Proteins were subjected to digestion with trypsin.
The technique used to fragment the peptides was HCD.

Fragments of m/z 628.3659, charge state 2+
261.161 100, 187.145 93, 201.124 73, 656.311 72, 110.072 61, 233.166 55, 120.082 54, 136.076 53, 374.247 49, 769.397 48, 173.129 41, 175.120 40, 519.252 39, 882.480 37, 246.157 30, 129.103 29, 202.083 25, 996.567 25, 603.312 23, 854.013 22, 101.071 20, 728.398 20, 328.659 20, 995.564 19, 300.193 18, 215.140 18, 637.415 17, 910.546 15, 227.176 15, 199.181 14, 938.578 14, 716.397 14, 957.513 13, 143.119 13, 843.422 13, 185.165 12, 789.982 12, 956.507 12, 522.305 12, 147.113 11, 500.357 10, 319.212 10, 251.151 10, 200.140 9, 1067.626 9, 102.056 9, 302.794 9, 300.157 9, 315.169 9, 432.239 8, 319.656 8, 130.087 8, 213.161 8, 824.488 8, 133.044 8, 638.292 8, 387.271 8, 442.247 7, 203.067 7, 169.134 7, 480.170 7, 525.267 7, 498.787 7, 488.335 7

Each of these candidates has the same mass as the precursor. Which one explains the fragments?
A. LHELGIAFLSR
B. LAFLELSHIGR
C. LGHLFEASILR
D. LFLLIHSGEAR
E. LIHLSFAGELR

LFLLIHSGEAR, choice D. In terms of matched b and y ions, the counts are 3 for A, 1 for B, 1 for C, 10 for D and 2 for E.

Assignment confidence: very high
Fragment matches: b2 (261.16), y6 (656.31), immonium H (110.07), a2 (233.17), immonium F (120.08), b3 (374.25), y7 (769.40), y1 (175.12), y5 (519.25), y8 (882.48), y2 (246.16), y6^2 (328.66), y9 (995.56), LL internal (227.18), LL-28 internal (199.18), IH internal (251.15), immonium E (102.06), y6-18^2 (319.66), y6-18 (638.29)